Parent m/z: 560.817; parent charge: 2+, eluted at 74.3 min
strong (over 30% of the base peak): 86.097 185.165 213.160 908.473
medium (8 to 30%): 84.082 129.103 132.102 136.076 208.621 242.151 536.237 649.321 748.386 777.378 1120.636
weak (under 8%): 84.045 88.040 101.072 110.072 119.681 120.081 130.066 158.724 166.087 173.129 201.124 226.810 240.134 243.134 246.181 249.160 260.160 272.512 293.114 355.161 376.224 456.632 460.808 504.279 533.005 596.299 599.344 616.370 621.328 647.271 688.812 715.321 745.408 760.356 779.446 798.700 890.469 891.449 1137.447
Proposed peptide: VLYEKDIQL 99%
Formula: C52H85N11O16
Monoisotopic mass: 1119.6176 Da
Matched intensity: 66%
Bond coverage: 6 of 8
From protein: AKT-interacting protein (AKTIP, Q9H8T0)
Matched peaks: 185.165 (a2) | 86.097 (imm. L/I) | 908.473 (y7) | 213.160 (b2) | 136.076 (imm. Y) | 132.102 (y1) | 536.237 (int. YEKD) | 242.151 (y2-H2O) | 748.386 (b6) | 84.082 (imm. K-NH3) | 891.449 (y7-NH3) | 745.408 (y6) | 616.370 (y5) | 84.045 (imm. E-H2O) | 293.114 (int. YE) | 243.134 (y2-NH3) | 599.344 (y5-NH3) | 890.469 (y7-H2O) | 101.072 (imm. Q) | 376.224 (b3) | 88.040 (imm. D) | 260.160 (y2)

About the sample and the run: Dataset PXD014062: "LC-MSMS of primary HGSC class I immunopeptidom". Species: Homo sapiens. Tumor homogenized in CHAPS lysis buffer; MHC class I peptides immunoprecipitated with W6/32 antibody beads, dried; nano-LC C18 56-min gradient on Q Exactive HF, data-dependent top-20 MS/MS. The sample: material: ovarian tumor tissue; clinical group: high-grade serous ovarian carcinoma; extract: MHC class I immunoprecipitated peptides (W6/32). No enzymatic digestion preceded the measurement of these peptides. MS instrument: Q Exactive HF.